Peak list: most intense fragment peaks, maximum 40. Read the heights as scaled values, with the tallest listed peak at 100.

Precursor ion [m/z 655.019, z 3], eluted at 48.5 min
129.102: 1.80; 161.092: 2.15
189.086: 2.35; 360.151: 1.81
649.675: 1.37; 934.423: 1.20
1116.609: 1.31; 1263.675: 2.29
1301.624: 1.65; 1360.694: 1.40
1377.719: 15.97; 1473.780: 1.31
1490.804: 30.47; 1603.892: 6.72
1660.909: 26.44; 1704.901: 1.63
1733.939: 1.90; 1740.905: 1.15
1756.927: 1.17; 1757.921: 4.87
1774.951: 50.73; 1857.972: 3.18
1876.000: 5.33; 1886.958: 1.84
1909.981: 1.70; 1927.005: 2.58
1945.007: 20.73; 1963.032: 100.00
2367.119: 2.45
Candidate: STNGLINFIKQEREARS (prob. 99%)
Mods: none
Elemental formula: C83H139N27O28
Matched intensity: 87%
Source protein: Glucose-6-phosphate isomerase (GPI, Q3ZBD7)
Protein's organism: Bos taurus
Neutral mass: 1962.035 Da
Order not shown by the fragments: I9-R16
Labelled peaks:
129.102: 1.80 unassigned; 161.092: 2.15 a2
189.086: 2.35 b2; 360.151: 1.81 b4
649.675: 1.37 unassigned; 934.423: 1.20 unassigned
1116.609: 1.31 y9; 1263.675: 2.29 y10
1301.624: 1.65 unassigned; 1360.694: 1.40 y11-NH3
1377.719: 15.97 y11; 1473.780: 1.31 y12-NH3
1490.804: 30.47 y12; 1603.892: 6.72 y13
1660.909: 26.44 y14; 1704.901: 1.63 unassigned
1733.939: 1.90 unassigned; 1740.905: 1.15 unassigned
1756.927: 1.17 y15-H2O; 1757.921: 4.87 y15-NH3
1774.951: 50.73 y15; 1857.972: 3.18 b16
1876.000: 5.33 y16; 1886.958: 1.84 unassigned
1909.981: 1.70 unassigned; 1927.005: 2.58 unassigned
1945.007: 20.73 unassigned; 1963.032: 100.00 parent
2367.119: 2.45 unassigned

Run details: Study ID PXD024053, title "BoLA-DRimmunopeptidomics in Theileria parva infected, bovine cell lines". Derived from Bos taurus. Peptides analyzed as is, no protease digest.